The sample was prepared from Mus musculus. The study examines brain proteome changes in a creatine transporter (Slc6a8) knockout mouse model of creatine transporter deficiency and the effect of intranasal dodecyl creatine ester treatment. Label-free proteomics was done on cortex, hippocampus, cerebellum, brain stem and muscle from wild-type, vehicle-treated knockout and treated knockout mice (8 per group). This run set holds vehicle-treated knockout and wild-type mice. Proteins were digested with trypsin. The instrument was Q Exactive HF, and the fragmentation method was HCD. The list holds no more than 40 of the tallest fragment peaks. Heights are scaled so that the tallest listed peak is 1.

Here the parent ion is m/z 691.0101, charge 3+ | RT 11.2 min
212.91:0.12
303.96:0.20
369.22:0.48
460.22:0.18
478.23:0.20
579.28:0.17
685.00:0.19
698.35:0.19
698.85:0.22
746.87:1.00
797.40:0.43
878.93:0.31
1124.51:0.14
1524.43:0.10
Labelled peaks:
369.22	y3
460.22	b4-H2O
478.23	b4
579.28	b5
685.00	p-H2O+++
698.35	y12++
698.85	y12++ 13C
746.87	y13++
797.40	y14++
878.93	y15++
Proposed peptide: EGKYTPPPHHSGREEPRP
Assignment confidence: 90%
PTMs: none | Share of listed intensity explained: 86% | Bond coverage: 5 of 17 | Organism: Mus musculus | Precursor neutral mass: 2070.008 Da | Stretches of unproven order: E1-K3, P7-E15, P16-P18